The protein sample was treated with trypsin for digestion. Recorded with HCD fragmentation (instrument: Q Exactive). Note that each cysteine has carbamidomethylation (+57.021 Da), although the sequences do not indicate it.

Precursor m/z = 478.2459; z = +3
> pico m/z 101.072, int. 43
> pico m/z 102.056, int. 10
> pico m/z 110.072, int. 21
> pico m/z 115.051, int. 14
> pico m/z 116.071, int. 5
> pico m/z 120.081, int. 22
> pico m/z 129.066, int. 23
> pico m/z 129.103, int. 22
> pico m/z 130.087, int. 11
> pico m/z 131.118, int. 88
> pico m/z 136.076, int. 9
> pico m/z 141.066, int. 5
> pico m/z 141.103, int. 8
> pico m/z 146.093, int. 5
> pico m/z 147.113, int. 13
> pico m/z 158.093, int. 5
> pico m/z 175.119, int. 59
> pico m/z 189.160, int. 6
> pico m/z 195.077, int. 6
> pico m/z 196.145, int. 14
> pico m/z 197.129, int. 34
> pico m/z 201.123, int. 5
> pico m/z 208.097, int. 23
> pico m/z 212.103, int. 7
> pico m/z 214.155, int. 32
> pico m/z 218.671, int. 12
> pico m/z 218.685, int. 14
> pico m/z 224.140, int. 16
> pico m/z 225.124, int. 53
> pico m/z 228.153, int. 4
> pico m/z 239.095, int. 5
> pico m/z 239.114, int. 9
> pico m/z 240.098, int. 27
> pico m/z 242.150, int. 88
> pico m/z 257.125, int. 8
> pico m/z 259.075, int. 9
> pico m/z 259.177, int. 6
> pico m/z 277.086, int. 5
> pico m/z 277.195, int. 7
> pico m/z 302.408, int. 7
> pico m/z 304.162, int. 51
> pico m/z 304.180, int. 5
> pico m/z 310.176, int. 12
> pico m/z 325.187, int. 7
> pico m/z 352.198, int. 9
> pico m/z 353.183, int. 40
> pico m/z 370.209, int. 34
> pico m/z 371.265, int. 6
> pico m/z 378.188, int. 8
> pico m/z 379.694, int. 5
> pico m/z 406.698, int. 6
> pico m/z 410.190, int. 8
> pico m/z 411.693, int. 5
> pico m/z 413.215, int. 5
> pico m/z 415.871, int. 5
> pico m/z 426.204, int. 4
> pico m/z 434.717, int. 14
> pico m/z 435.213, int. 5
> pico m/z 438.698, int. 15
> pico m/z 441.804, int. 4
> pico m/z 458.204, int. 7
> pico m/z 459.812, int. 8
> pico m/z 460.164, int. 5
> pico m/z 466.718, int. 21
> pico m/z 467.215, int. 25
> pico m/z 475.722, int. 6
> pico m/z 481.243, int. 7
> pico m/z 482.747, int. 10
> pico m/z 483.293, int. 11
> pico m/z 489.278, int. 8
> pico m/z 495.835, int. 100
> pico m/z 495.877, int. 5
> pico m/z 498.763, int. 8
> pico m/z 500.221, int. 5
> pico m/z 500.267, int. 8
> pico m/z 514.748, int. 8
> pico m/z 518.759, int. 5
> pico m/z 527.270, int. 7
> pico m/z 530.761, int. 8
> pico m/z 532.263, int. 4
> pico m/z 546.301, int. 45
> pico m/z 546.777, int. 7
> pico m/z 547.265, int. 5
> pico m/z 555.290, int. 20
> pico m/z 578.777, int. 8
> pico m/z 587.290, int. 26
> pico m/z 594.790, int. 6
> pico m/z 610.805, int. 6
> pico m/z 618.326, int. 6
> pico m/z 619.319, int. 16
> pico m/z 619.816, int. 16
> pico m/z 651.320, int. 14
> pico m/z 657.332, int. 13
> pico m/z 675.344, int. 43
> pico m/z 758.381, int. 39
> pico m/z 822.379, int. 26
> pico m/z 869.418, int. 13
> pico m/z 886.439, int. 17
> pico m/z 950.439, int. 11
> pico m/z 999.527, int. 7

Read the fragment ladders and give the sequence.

For the precursor at m/z 478.2459 in charge state 3+, the neutral mass is 1431.716 Da.

Reading from the C-terminal end, the y series starts at water plus a proton (19.018):
y1 175.119: +156.101 = R
y2 304.162: +129.043 = E
y 546.301: +242.139 = a gap consistent with E + L/I, or K + N
y 675.344: +129.043 = E
y 822.379: +147.035 = M(+15.99)
y 950.439: +128.060 = Q
MH+ exceeds the last y ion by 482.28, corresponding to an unresolved gap

From the N-terminus, the b series, with one proton (1.007) as its origin:
b2 242.150: +241.143 = a gap consistent with L/I + Q
b3 370.209: +128.059 = Q
b4 483.293: +113.084 = L/I
b6 758.381: +275.088 = a gap consistent with M(+15.99) + Q

So far the sequence reads [241.143 Da]QLQM(+15.99)E[242.139 Da]ER, with masses in place of the unread parts. Any L could be I.

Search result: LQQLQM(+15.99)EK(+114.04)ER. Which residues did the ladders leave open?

241.143: LQ, 241.143 by calculation
242.139: K(+114.04), 242.138 by calculation
Total: 1431.714 Da calculated, 1431.716 Da from the precursor.

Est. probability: 99%
What each peak is:
y1 175.119
y2 304.162
y3 546.301
y4 675.344
y5 822.379
y5²⁺ 411.693
y6 950.439
y6²⁺ 475.722
y7²⁺ 532.263
b2 242.150
b3 370.209
b4 483.293
b6 758.381
y1-NH3 158.093
y4-H2O 657.332
y5-CH4SO²⁺ 379.694
y6-CH4SO 886.439
y6-H2O²⁺ 466.718
y7-CH4SO 999.527
y7-CH4SO²⁺ 500.267
y8-H2O²⁺ 587.290
y9-H2O²⁺ 651.320
b2-H2O 224.140
b2-NH3 225.124
b3-H2O 352.198
b3-NH3 353.183
b7-H2O 869.418
a2 214.155
internal-QQ 257.125
internal-M(+15.99)E-H2O 259.075
internal-M(+15.99)E 277.086
immonium Q 101.072
immonium E 102.056
y6-H2O²⁺ 13C 467.215